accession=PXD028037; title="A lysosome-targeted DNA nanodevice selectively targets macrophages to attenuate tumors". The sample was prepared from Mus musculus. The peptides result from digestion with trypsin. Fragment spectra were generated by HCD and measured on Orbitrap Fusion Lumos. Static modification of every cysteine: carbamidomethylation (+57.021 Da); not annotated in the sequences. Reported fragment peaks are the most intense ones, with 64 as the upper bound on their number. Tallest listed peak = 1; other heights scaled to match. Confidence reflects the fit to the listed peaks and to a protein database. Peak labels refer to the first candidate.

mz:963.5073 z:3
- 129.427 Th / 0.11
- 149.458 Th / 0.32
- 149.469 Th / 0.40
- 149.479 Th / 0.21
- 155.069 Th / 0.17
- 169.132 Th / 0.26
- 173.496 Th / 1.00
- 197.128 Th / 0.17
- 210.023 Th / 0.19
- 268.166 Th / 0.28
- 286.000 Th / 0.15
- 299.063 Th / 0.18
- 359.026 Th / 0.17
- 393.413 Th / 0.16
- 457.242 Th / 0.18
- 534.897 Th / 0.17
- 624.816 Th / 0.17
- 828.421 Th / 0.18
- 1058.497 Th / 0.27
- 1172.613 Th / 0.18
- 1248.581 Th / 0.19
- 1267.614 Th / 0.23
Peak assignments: y3+ +YFK = 457.242 | y7+ = 828.421 | y9+ +TE = 1058.497
Matches:
#1 GPSPVSLGNQDTLPVAIALTESVNAYFK (60%)
Neutral mass: 2887.500 Da